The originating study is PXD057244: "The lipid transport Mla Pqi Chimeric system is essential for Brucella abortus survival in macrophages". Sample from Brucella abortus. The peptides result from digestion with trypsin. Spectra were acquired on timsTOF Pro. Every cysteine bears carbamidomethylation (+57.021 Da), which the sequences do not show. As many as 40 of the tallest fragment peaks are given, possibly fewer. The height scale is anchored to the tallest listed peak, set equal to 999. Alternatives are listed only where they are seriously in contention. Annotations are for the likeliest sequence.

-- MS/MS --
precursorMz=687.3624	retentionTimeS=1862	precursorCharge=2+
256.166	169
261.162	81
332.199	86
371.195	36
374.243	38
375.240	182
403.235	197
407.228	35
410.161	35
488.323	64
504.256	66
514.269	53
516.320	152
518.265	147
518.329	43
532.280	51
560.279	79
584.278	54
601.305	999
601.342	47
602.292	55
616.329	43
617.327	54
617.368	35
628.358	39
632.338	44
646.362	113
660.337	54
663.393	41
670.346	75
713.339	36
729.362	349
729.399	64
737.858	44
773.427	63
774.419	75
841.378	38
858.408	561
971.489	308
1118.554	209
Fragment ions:
b_3	256.17
internal IF	261.16
internal AIF	332.20
internal LEQ	371.20
internal IFL	374.24
a_4	375.24
b_4	403.24
a_5	488.32
y_5	504.26
b_5	516.32
internal FLEQ	518.27
y_6-NH3	584.28
y_6	601.31
y_11++	616.33
y_7	729.36
b_7	773.43
y_8-NH3	841.38
y_8	858.41
y_9	971.49
y_10	1118.55
First choice: AAIFLEQPGGNTR
Conf.: firm
Elemental formula: C60H96N18O19; Calculated monoisotopic mass: 1372.7099 Da; Error: +0.2 ppm; Share of listed intensity explained: 78%; Source protein: Homospermidine synthase (BruAb2_0078, Q57A05); Protein positions: 270-282; Precursor neutral mass: 1372.710 Da; Order taken from the database: G9-R13